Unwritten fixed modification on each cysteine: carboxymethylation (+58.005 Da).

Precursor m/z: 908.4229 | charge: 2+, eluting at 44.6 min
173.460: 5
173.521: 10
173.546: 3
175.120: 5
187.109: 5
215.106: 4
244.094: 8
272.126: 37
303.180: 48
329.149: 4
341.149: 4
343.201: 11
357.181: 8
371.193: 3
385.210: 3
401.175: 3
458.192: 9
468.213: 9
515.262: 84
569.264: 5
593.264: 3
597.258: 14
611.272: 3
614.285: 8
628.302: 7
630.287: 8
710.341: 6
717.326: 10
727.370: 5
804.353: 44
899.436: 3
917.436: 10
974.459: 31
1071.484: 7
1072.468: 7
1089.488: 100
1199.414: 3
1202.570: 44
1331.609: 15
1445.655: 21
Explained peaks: 175.120 -> y1 +R, 303.180 -> y2 +Q, 515.262 -> y4 +PD, 630.287 -> y5 +D, 717.326 -> y6 +S, 804.353 -> y7 +S, 917.436 -> y8 +I, 974.459 -> y9 +G, 1089.488 -> y10 +N[Deamidated], 1202.570 -> y11 +L, 1331.609 -> y12 +E, 1445.655 -> y13 +N, 272.126 -> b3 +GVD, 371.193 -> b4 +V, 614.285 -> b6 +NE, 727.370 -> b7 +L, 401.175 -> y3-NH3, 899.436 -> y8-H2O, 1071.484 -> y10-H2O, 1072.468 -> y10-NH3, 468.213 -> b5-NH3, 597.258 -> b6-NH3, 710.341 -> b7-NH3, 343.201 -> a4, 244.094 -> internal NE, 329.149 -> internal DVN, 341.149 -> internal PDQ, 357.181 -> internal NEL, 458.192 -> internal DVNE
Potential peptides:
1) GVDVNELN[Deamidated]GISSDPDQR | 99%
Modified residues: deamidation on N8 | Elemental formula: C73H118N22O32 | Precursor mass error: +1.6 ppm | Matched intensity: 91% | Backbone bonds with an ion: 13 of 16 | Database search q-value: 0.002 | From protein: COL6A (MEDL_55952, A0A8S3URJ1) | Protein positions: 170-186 | Measured neutral mass: 1814.831 Da | Order taken from the database: G1-D3, P14-D15

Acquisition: The sample comes from Mytilus edulis. Cleaved with trypsin. Analysis was carried out on Orbitrap Fusion.